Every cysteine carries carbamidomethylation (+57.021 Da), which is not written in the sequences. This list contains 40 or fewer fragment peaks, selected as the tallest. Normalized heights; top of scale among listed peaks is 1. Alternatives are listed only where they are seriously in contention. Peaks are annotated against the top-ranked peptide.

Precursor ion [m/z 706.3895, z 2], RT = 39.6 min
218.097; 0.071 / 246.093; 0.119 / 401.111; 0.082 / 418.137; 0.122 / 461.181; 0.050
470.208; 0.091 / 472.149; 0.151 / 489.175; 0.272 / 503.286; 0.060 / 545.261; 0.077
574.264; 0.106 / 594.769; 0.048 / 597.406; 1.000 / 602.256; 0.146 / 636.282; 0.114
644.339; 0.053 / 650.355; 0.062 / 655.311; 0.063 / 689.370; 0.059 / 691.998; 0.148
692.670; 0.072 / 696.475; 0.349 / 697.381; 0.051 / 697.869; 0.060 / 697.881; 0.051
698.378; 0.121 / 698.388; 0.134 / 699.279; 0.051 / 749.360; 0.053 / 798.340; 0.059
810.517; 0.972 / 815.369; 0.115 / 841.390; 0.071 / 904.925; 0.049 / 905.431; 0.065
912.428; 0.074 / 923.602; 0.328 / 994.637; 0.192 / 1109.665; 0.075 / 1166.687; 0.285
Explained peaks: y5 (597.406) | y6 +V (696.475) | y7 +N (810.517) | y8 +I (923.602) | y9 +A (994.637) | y10 +D (1109.665) | y11 +G (1166.687) | b4 (418.137) | b5 +A (489.175) | b6 +I (602.256) | b8 +NV (815.369) | b9 +P (912.428) | b4-NH3 (401.111) | b5-NH3 (472.149) | b7-NH3 (699.279) | b8-NH3 (798.340) | a2 (218.097) | a5 (461.181) | a6 (574.264) | prec-H2O(2+) (697.381) | prec-NH3(2+) (697.881)
Possible identities:
1. NMGDAINVPIIVR, probability 0.99
PTMs: none | Chemical formula: C61H106N18O18S | Monoisotopic mass: 1410.7653 Da | Matched intensity: 75% | Bond coverage: 8 of 12 | Neutral mass: 1410.764 Da

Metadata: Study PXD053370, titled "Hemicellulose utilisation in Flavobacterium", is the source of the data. Species of origin: Flavobacterium sp. F52. Sample conditions: material: whole cells; medium: minimal A medium with glucose. The protease here was trypsin. The measurements were made on Orbitrap Fusion.